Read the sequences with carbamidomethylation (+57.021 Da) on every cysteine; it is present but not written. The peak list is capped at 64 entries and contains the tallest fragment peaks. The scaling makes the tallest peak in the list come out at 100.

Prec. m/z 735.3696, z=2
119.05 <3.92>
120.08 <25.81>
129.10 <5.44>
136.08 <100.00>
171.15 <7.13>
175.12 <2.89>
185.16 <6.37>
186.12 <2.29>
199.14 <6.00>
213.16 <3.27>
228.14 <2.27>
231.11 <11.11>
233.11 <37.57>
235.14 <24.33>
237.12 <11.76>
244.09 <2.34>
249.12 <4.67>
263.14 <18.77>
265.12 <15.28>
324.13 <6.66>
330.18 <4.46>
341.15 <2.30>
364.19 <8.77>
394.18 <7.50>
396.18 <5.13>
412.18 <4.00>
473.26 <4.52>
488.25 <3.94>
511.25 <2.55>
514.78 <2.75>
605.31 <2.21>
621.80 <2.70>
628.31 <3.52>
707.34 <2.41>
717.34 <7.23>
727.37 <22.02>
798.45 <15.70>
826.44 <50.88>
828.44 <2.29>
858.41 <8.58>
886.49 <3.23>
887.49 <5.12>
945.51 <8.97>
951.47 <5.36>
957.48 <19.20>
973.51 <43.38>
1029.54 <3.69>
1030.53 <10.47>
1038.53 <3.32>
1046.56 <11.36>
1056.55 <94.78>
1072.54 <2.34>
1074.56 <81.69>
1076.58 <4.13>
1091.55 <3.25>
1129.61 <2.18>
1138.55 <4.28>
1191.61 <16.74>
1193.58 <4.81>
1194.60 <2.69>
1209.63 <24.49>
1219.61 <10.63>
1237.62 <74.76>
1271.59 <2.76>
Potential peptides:
- VVDREQVFTYVD [high, 99%]
Modified residues: none; Error: +3.3 ppm; Intensity explained: 80%; Cleavages seen: 6 of 11; Peptide ends: one end was not made by the enzyme; Residues whose order the peaks leave open: D3-Q6, V11-D12
Peaks accounted for:
Imm-F	120.08
Imm-Y	136.08
a2	171.15
b2	199.14
QV internal	228.14
FT-H2O internal	231.11
y2	233.11
YV-CO internal	235.14
TY-CO internal	237.12
FT internal	249.12
YV internal	263.14
TY internal	265.12
b6^2	364.19
y3	396.18
b6	727.37
a7	798.45
b7	826.44
a8	945.51
b8	973.51
a9	1046.56
b9-H2O	1056.55
b9	1074.56
y9-H2O	1138.55
a10	1209.63
b10-H2O	1219.61
b10	1237.62
y10	1271.59

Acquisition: The sample is from Arabidopsis thaliana. Sample conditions: strain: Col-0; material: root; treatment: biotin 150 µM, 1 h; extract: streptavidin pull-down of biotinylated proteins. For digestion, trypsin was used. Acquisition instrument: Q Exactive HF. Fragments with a clear isotope pattern were recalculated as singly charged ions.